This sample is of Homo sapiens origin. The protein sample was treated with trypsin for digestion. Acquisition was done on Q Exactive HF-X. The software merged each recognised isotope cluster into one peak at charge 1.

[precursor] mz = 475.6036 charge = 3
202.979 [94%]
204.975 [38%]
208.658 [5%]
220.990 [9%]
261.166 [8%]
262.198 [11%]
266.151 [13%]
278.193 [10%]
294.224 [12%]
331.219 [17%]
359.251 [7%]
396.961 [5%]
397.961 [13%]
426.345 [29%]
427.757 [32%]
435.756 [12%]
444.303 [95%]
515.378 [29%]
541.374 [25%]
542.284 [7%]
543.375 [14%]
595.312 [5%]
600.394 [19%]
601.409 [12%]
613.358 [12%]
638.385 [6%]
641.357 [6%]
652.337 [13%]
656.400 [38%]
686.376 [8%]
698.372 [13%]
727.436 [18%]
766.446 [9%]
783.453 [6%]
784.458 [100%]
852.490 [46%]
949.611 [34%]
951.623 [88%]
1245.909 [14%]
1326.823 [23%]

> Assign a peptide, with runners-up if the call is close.
R[+6.0201]VS[+79.9663]LVGADDLR[+6.0201]K[+4.0251], probability 0.99

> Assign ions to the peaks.
| m/z | ion |
|---|---|
| 426.345 | y3 +LR[+6.0201]K[+4.0251] |
| 541.374 | y4 +D |
| 656.400 | y5 +D |
| 727.436 | y6 +A |
| 784.458 | y7 +G |
| 262.198 | b2 +R[+6.0201]V |
| 542.284 | b4 +S[+79.9663]L |
| 698.372 | b6 +VG |
| 638.385 | y5-H2O |
| 766.446 | y7-H2O |
| 331.219 | b3-H3PO4 |
| 444.303 | b4-H3PO4 |
| 543.375 | b5-H3PO4 |
| 600.394 | b6-H3PO4 |

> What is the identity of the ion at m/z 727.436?
The ion observed at m/z 727.436 is y6. It represents the last 6 residues (ADDLRK), charge 1+.

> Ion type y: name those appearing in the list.
y3, y4, y5, y6 and y7.

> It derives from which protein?
Protein scribble homolog (SCRIB, Q14160), residues 1376 to 1387.